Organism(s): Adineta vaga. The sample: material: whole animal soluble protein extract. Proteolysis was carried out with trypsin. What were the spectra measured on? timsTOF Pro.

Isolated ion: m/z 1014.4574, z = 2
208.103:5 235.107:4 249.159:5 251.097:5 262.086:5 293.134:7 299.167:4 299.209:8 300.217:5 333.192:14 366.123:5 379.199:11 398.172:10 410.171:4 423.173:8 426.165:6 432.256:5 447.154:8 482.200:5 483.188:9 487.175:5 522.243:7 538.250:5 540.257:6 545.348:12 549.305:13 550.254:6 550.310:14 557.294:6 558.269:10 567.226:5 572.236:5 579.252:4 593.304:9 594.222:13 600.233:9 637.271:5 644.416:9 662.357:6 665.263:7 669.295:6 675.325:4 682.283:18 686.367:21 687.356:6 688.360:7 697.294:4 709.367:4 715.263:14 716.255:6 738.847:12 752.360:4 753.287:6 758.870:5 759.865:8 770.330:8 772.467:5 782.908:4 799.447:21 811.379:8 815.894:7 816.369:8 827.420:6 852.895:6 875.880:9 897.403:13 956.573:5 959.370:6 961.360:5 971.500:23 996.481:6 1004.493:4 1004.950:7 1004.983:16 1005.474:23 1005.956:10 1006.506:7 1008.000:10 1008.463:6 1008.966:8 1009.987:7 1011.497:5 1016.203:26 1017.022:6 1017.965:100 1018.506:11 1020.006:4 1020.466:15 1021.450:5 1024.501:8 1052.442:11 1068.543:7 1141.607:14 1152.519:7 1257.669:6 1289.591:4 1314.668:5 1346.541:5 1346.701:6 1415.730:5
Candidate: SFYDSN[+0.9840]GDGIGDIHGITMK, probability 0.95
Formula: C87H130N22O32S | Precursor mass error: +3.0 ppm | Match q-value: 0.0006 | Observed mass: 2026.900 Da
Fragment ions:
235.107  b2
379.199  y3
398.172  b3
549.305  y5
572.236  a5
600.233  b5
686.367  y6
715.263  b6
799.447  y7
875.880  b17^2+
897.403  y17^2+
971.500  y9
1005.956  precursor-NH3^2+
1141.607  y11